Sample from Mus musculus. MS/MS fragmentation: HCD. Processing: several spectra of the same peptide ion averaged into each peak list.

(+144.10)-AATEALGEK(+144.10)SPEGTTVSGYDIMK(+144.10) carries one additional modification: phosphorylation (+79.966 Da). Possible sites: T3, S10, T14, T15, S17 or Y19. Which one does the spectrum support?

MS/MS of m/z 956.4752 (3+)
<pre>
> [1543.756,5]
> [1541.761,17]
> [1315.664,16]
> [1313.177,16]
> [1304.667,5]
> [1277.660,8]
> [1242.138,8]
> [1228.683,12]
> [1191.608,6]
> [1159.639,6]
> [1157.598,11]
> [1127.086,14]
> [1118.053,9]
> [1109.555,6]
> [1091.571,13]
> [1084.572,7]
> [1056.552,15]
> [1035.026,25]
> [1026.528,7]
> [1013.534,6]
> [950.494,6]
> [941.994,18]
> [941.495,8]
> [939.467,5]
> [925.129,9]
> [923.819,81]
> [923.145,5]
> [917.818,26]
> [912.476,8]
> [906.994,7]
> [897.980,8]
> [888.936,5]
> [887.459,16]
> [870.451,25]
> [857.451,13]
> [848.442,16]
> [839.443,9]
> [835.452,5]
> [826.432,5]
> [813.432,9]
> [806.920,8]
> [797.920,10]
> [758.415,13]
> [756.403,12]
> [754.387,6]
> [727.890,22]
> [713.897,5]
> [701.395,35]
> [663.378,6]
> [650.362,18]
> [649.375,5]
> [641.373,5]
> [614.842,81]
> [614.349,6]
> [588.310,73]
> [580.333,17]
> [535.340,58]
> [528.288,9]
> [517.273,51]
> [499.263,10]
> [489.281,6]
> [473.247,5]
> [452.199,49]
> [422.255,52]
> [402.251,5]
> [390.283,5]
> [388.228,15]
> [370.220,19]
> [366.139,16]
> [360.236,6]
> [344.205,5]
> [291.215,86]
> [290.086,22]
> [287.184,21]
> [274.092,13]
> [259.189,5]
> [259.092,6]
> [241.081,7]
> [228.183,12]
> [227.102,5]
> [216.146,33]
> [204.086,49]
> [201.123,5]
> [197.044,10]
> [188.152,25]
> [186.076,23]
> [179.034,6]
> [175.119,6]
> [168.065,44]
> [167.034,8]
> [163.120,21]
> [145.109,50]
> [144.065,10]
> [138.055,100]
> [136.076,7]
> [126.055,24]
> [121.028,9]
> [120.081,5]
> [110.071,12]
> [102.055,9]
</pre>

Compatible with y11 at 1315.664 and y13 at 1541.761: S10. Not compatible: T14. Evidence: y9 at 1157.598, y11 at 1315.664 and y13 at 1541.761. Fits S10. Does not fit T15. b4 at 517.273, b5 at 588.310 and b6 at 701.395 can be explained by S10 but not by T3. S10 carries the modification: (+144.10)-AATEALGEK(+144.10)S(+79.97)PEGTTVSGYDIMK(+144.10).

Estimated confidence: secure, 99%
Explained peaks: [(102.055, "imm E"), (136.076, "imm Y"), (145.109, "whole tag"), (188.152, "a1"), (201.123, "internal-TV"), (216.146, "b1"), (227.102, "internal-PE"), (259.189, "a2"), (287.184, "b2"), (291.215, "y1"), (360.236, "a3"), (370.220, "b3-H2O"), (388.228, "b3"), (402.251, "internal-EK(+144.10)"), (422.255, "y2"), (489.281, "a4"), (499.263, "b4-H2O"), (517.273, "b4"), (535.340, "y3"), (580.333, "b9^2"), (588.310, "b5"), (614.842, "b10-H3PO4^2"), (650.362, "y4"), (701.395, "b6"), (727.890, "b12-H3PO4^2"), (756.403, "b13-H3PO4^2"), (758.415, "b7"), (806.920, "b14-H3PO4^2"), (813.432, "y5"), (857.451, "b15-H3PO4^2"), (870.451, "y6"), (887.459, "b8"), (923.819, "precursor-H3PO4^3"), (939.467, "y7-H2O"), (941.994, "y15-H3PO4^2"), (1035.026, "y17-H3PO4^2"), (1056.552, "y8"), (1091.571, "y18-H3PO4^2"), (1118.053, "b20-H3PO4^2"), (1127.086, "y19-H3PO4^2"), (1157.598, "y9"), (1191.608, "y20-H3PO4^2"), (1228.683, "b10-H3PO4"), (1242.138, "y21-H3PO4^2"), (1277.660, "y22-H3PO4^2"), (1315.664, "y11"), (1541.761, "y13")]